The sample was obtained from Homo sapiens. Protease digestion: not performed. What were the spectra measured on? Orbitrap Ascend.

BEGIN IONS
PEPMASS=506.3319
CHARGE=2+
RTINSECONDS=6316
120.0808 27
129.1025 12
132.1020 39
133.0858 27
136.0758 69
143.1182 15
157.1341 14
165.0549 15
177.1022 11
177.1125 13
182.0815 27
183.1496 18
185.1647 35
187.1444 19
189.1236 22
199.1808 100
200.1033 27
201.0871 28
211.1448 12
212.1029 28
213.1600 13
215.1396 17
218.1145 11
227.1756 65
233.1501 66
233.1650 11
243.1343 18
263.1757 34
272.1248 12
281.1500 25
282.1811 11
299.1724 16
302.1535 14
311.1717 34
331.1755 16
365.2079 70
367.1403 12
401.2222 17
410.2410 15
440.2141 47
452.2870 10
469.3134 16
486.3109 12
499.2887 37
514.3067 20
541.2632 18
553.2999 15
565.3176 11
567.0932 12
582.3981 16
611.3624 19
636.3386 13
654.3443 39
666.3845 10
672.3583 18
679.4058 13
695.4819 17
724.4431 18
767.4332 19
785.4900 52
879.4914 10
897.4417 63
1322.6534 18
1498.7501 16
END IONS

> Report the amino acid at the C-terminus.
Leucine or isoleucine (L/I)

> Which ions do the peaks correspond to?
a2	199.1808
b2	227.1756
y7	785.4900
y1	132.1020
y2	189.1236
b6	695.4819
b5	582.3981
b4	469.3134
y3-H2O	299.1724
b4-NH3	452.2870

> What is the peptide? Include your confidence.
1. LLKNLLQGL - 99%

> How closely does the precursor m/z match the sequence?
theoretical_mz=506.3317; error=+0.4 ppm.

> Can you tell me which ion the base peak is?
At m/z 199.1808 the ion is a2, which denotes the first 2 residues (LL), charge 1+, minus CO.